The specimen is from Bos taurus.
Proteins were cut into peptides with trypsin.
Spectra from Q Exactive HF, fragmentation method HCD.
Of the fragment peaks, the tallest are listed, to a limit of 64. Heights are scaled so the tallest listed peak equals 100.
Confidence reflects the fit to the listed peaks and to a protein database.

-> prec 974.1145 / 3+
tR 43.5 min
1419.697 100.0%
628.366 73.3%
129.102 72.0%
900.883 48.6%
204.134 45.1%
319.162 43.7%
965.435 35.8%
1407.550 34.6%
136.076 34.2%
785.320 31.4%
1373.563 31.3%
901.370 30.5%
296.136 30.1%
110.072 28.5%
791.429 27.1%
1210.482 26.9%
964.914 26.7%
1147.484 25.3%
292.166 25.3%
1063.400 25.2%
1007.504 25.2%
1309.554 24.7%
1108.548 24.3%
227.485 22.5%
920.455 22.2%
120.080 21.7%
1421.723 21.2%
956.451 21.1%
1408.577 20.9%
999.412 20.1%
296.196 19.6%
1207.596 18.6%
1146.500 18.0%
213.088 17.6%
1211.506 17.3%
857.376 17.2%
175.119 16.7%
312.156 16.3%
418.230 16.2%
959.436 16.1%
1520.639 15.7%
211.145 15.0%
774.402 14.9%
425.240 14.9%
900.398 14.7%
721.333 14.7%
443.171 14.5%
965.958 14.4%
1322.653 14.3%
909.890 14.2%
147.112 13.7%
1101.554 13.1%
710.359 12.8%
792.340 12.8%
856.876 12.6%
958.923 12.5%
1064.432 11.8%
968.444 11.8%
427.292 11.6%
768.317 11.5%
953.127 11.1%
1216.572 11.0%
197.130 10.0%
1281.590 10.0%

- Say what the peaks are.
  1419.697 [y13], 628.366 [y6], 129.102 [y1-H2O], 204.134 [y2], 319.162 [y3], 136.076 [immonium Y], 785.320 [b7], 1373.563 [b11], 296.136 [b3], 110.072 [immonium H], 791.429 [y7], 1210.482 [b10], 292.166 [YK internal], 1063.400 [b9], 1007.504 [y9], 1309.554 [b11-CH4SO], 1108.548 [y10], 920.455 [y8], 120.080 [immonium F], 999.412 [b9-CH4SO], 213.088 [PD internal], 857.376 [b14++], 312.156 [PDV internal], 418.230 [y4], 211.145 [PL internal], 774.402 [y14++], 425.240 [PLVD internal], 443.171 [b4], 1322.653 [y12], 147.112 [y1], 710.359 [y13++], 968.444 [prec-NH3+++]

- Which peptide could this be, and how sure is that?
    GTHM[+15.9949]ENVYDFYKPDVTSEYPLVDGK (confidence 99%)